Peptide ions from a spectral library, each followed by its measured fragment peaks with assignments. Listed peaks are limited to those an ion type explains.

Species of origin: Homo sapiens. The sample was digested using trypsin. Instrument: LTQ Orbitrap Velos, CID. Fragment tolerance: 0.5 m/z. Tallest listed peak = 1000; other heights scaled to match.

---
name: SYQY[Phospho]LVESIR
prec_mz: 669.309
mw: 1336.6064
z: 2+
peakList:
  375.26: 570  # y(3)
  376.24: 149  # y(3) isotope
  486.36: 97  # y(4)-18
  504.37: 872  # y(4)
  505.39: 227  # y(4) isotope
  544.45: 1000  # y(8)^2+
  603.44: 488  # y(5)
  604.52: 175  # y(5) isotope
  622.27: 183  # b(4)
  716.54: 330  # y(6)
  735.36: 216  # b(5)
  736.50: 123  # b(5) isotope
  816.45: 102  # b(6)-18
  834.32: 423  # b(6)
  959.59: 445  # y(7)
  960.59: 182  # y(7) isotope
  963.47: 397  # b(7)
  964.50: 134  # b(7) isotope
  1145.60: 159  # b(9)-18
Assignment confidence: secure, 99%

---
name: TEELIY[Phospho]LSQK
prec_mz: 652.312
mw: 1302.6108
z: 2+
peakList:
  231.08: 170  # b(2)
  360.26: 247  # b(3)
  362.28: 136  # y(3)
  455.35: 83  # b(4)-18
  457.33: 78  # y(4)-18
  473.27: 365  # b(4)
  474.32: 101  # b(4) isotope
  475.44: 201  # y(4)
  558.54: 93  # a(5)
  568.45: 150  # b(5)-18
  586.37: 218  # b(5)
  718.41: 1000  # y(5)
  719.33: 319  # y(5) isotope
  814.46: 116  # y(6)-17
  829.44: 127  # b(6)
  831.58: 589  # y(6)
  832.49: 116  # y(6) isotope
  944.70: 360  # y(7)
  945.65: 152  # y(7) isotope
  1073.69: 243  # y(8)
  1074.64: 117  # y(8) isotope
Assignment confidence: secure, 99%

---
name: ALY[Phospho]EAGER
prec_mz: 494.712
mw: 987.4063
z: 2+
peakList:
  185.07: 84  # b(2)
  361.17: 229  # y(3)
  410.22: 144  # b(3)-18
  414.20: 87  # y(4)-18
  415.21: 90  # y(4)-17
  428.15: 183  # b(3)
  432.19: 324  # y(4)
  459.29: 1000  # y(7)^2+
  561.29: 207  # y(5)
  628.37: 75  # b(5)
  804.31: 490  # y(6)
  805.36: 223  # y(6) isotope
Assignment confidence: secure, 99%

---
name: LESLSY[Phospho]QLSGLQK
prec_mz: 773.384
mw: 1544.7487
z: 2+
peakList:
  425.19: 138  # b(4)-18
  445.35: 487  # y(4)
  514.30: 169  # y(5)-18
  530.40: 140  # b(5)
  532.30: 625  # y(5)
  533.33: 297  # y(5) isotope
  645.38: 549  # y(6)
  646.40: 141  # y(6) isotope
  652.19: 473  # y(11)^2+
  901.53: 149  # b(7)
  1014.37: 198  # b(8)
  1016.58: 523  # y(8)
  1017.53: 214  # y(8) isotope
  1083.49: 219  # b(9)-18
  1103.66: 1000  # y(9)
  1104.54: 583  # y(9) isotope
  1216.62: 167  # y(10)
  1271.47: 161  # b(11)
  1303.69: 333  # y(11)
  1304.72: 239  # y(11) isotope
Assignment confidence: secure, 98%